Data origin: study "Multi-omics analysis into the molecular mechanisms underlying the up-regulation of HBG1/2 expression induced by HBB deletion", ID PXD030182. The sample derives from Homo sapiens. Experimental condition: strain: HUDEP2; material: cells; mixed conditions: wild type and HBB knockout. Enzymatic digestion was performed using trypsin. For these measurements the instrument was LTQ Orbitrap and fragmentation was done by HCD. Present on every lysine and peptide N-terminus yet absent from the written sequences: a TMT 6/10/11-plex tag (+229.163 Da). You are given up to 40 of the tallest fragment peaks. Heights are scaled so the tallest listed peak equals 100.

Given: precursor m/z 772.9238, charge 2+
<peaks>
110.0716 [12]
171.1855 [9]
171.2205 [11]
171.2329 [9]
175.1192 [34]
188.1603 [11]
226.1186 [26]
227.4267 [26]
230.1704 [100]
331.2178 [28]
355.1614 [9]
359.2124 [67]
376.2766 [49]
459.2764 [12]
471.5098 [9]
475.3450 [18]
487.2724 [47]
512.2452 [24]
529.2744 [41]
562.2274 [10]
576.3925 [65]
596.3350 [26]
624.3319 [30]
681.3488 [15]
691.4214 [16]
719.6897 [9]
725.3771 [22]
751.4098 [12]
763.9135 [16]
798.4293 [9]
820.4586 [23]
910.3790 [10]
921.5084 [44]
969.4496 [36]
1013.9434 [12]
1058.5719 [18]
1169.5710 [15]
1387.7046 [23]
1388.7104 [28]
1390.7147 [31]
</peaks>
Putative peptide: EQHTEDTVK
How sure: near certain, 99%
Modifications: only the fixed ones; Monoisotopic mass: 1543.8248 Da; Intensity explained: 64%; From protein: Leucine-rich repeat flightless-interacting protein 1 (LRRFIP1, Q32MZ4); Observed mass: 1543.833 Da; Order not fixed by the main ion series: none
Explained peaks: {"110.0716": "immonium H", "230.1704": "cleaved tag", "331.2178": "a1", "359.2124": "b1", "376.2766": "y1", "459.2764": "a2", "475.3450": "y2", "487.2724": "b2", "576.3925": "y3", "596.3350": "a3", "624.3319": "b3", "691.4214": "y4", "725.3771": "b4", "763.9135": "p-H2O++", "820.4586": "y5", "921.5084": "y6", "969.4496": "b6", "1058.5719": "y7", "1169.5710": "b8"}